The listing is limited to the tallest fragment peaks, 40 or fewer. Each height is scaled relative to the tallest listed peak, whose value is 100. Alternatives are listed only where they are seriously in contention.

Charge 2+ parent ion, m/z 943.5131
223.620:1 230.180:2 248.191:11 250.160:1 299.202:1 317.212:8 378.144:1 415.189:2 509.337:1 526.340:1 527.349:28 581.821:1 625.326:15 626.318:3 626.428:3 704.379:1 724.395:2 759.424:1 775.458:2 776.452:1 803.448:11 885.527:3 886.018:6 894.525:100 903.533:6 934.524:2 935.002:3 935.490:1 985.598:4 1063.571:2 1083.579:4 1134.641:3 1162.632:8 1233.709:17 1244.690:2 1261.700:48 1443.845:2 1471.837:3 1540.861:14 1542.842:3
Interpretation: R[Label:13C(6)]SPQQTVPYVVPLS[Phospho]PK[Label:2H(4)] 99%
Mods: a heavy SILAC label on R1, phosphorylation on S14 and a SILAC label on K16
Elemental formula: C76[13C]6H131[2H]4N22O26P
Calculated mass: 1885.0108 Da
Bonds covered: 8 of 15
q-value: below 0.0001
Taxon: Homo sapiens
Measured neutral mass: 1885.012 Da
Peak identities:
894.525: precursor-H3PO4(2+)
1261.700: b11
527.349: y5-H3PO4
1233.709: a11
625.326: y5
1540.861: b14-H3PO4
248.191: y2
803.448: b7
317.212: y3-H3PO4
1162.632: b10
985.598: y9-H3PO4
1083.579: y9
1471.837: b13
935.002: precursor-NH3(2+)
1134.641: a10
230.180: y2-H2O
724.395: y6
1063.571: b9
1443.845: a13
415.189: y3
378.144: int(PLS[Phospho])
250.160: b2
704.379: b6
581.821: b10(2+)

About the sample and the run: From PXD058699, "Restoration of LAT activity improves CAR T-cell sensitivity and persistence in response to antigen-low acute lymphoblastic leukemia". Sample from Homo sapiens. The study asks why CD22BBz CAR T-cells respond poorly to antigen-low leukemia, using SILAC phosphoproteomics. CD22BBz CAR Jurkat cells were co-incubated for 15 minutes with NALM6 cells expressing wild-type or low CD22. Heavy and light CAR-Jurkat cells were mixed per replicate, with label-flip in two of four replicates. SDS/TCEP lysis, SP3 digestion with Lys-C/trypsin, TiO2 then Fe-NTA phosphopeptide enrichment, high-pH C18 fractionation into 12 concatenated fractions; SILAC (light/medium/heavy) analysed on Q Exactive HF-X. Experimental condition: strain: Jurkat (CD22BBz CAR clone) co-incubated with NALM6; material: cells; time: 15 min co-incubation; extract: phosphopeptides (TiO2 and Fe-NTA enrichment); fraction: high pH fraction 5. Enzyme: trypsin. The mass spectrometer used was Q Exactive HF-X, with HCD as the fragmentation method.